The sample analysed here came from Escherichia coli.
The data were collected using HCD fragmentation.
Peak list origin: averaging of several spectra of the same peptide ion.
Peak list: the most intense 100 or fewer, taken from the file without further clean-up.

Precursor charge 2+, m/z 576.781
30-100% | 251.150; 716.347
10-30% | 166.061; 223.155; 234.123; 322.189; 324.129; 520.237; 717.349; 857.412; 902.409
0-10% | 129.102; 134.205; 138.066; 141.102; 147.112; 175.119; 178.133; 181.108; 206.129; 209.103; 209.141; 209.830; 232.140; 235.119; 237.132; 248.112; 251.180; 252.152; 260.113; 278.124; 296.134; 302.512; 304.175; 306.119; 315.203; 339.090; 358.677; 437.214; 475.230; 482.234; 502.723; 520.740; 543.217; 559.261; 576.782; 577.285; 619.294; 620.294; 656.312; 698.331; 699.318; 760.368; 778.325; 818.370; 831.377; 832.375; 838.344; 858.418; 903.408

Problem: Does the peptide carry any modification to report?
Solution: Nope.

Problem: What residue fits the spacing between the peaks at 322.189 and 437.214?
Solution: The spacing of 115.025 matches aspartate (D), whose residue mass is 115.027.

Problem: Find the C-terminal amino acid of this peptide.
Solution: R = arginine.

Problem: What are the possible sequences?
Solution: LHADPHYSGR (confidence 0.99)

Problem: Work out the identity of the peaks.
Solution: 175.12 [y1]; 181.11 [internal HA-CO]; 209.10 [internal HA]; 223.16 [a2]; 232.14 [y2]; 235.12 [internal PH]; 251.15 [b2]; 252.15 [b2 M+1]; 304.18 [b3-H2O]; 322.19 [b3]; 324.13 [internal HAD]; 358.68 [y6++]; 437.21 [b4]; 482.23 [y4]; 520.24 [y9++]; 520.74 [y9++ M+1]; 576.78 [p++]; 619.29 [y5]; 620.29 [y5 M+1]; 698.33 [y6-H2O]; 699.32 [y6-NH3]; 716.35 [y6]; 717.35 [y6 M+1]; 831.38 [y7]; 832.38 [y7 M+1]; 902.41 [y8]; 903.41 [y8 M+1]

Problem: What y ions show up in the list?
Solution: y1, y2, y4, y5, y6, y7, y8 and y9.

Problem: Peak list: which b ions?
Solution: b2, b3 and b4.